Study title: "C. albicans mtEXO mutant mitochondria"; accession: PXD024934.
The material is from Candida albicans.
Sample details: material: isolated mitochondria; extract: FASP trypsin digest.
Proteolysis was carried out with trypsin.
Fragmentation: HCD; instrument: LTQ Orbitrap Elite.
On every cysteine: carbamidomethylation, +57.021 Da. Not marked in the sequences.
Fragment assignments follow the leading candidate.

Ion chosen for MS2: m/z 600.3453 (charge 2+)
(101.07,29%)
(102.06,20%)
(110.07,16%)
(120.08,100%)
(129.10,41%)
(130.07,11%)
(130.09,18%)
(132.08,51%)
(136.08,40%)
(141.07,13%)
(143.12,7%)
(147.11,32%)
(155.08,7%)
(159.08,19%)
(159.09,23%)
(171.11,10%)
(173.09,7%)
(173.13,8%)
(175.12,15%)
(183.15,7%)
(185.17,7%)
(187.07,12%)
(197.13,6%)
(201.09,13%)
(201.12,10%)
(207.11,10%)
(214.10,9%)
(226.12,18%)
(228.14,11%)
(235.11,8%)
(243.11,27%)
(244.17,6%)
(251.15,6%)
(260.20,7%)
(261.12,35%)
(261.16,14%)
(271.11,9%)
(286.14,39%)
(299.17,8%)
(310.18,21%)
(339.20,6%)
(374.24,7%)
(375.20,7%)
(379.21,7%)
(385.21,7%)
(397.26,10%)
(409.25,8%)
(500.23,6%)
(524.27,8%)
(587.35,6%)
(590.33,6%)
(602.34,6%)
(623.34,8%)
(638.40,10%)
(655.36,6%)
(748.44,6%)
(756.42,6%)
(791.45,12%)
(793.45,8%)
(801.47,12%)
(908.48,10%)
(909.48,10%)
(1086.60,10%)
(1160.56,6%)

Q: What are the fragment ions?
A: 147.11 = y1 +K, 260.20 = y2 +I, 397.26 = y3 +H, 638.40 = y5 +IQ, 801.47 = y6 +Y, 1086.60 = y9 +GDL, 171.11 = b2 +IG, 286.14 = b3 +D, 129.10 = y1-H2O, 130.09 = y1-NH3, 143.12 = a2, 379.21 = int IQH, 101.07 = imm Q, 110.07 = imm H, 136.08 = imm Y

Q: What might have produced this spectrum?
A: IGDLYIQHIK [confident]

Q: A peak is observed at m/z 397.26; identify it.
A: m/z 397.26 corresponds to y3, i.e. the last 3 residues (HIK), charge 1+.